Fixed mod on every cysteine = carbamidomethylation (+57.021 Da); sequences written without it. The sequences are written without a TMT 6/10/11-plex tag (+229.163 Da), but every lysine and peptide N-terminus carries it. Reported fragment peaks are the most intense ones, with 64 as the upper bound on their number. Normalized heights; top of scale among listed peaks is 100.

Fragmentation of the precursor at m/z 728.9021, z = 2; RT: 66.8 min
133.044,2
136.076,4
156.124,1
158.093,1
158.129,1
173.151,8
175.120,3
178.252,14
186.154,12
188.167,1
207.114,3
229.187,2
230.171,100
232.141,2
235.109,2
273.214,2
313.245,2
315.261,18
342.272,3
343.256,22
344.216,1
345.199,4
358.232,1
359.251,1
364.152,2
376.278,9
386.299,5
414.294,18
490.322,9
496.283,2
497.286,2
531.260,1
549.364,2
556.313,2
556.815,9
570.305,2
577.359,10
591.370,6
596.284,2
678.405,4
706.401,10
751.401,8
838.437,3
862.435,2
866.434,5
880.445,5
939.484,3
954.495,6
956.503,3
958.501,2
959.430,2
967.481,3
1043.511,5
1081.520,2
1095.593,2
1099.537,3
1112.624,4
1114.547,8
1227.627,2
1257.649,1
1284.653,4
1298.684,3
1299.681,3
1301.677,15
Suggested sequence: IAYECTNK
Estimated probability: 99%
Modifications: only the fixed ones | Molecular formula: C58[13C]8H107N13[15N]2O19S | Precursor error: +6.8 ppm | Matched intensity: 66%
Ions assigned: {"immonium C(cam)": 133.04, "immonium Y": 136.08, "cleaved tag": 230.17, "a1": 315.26, "b1": 343.26, "y1-NH3": 359.25, "AYE internal": 364.15, "y1": 376.28, "a2": 386.30, "b2": 414.29, "y2": 490.32, "a3": 549.36, "b3": 577.36, "y3": 591.37, "a4": 678.41, "b4": 706.40, "y4": 751.40, "a5": 838.44, "y5-H2O": 862.44, "b5": 866.43, "y5": 880.45, "a6": 939.48, "b6": 967.48, "y6": 1043.51, "b7": 1081.52, "y7": 1114.55}

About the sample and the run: Species: Desulfitobacterium hafniense DCB-2. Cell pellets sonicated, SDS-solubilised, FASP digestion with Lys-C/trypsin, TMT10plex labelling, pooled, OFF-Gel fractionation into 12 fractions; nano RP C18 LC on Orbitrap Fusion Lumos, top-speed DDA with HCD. Sample conditions: strain: DCB-2; material: cells; extract: OFF-Gel peptide fraction; fraction: 07. Peptides were generated by digestion with trypsin. Which instrument and fragmentation? Orbitrap Fusion Lumos and HCD.